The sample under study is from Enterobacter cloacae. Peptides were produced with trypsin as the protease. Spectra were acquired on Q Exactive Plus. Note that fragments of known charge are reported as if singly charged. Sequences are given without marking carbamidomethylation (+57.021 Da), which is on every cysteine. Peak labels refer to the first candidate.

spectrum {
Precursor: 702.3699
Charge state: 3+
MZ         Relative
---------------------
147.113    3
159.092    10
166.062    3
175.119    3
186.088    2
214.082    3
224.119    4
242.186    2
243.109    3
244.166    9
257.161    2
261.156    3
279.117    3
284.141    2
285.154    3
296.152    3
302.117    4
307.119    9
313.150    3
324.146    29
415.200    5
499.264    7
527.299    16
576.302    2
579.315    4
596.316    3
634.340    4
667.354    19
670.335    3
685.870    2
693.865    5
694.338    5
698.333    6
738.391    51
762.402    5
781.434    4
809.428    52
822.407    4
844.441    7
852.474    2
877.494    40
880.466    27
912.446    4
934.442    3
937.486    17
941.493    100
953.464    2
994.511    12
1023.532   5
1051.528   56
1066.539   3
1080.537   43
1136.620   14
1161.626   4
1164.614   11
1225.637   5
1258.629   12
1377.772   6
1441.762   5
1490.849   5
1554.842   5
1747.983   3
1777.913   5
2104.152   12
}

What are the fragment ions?
y8 (941.493) | b13 (1051.528) | b9 (809.428) | b8 (738.391) | y8-CH4SO (877.494) | b10 (880.466) | b7 (667.354) | b11 (937.486) | y4 (527.299) | a14 (1136.620) | b12 (994.511) | b14 (1164.614) | imm. W (159.092) | y2 (244.166) | b5 (499.264) | y7 (844.441) | PGM(ox)LPW internal (698.333) | IPGM(ox) internal (415.200) | y12 (1225.637) | a13 (1023.532) | PGM(ox) internal (302.117) | a9 (781.434) | AGGG internal (243.109) | b6 (596.316) | AAAA internal (285.154) | y1 (147.113) | y11-NH3++ (576.302) | AGG internal (186.088) | PW internal (284.141) | a10 (852.474)

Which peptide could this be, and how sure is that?
RAEAAPAAAAGGGIPGM(ox)LPWPK
Estimated probability: 0.99

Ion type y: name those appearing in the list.
y1, y2, y4, y7, y8 and y12.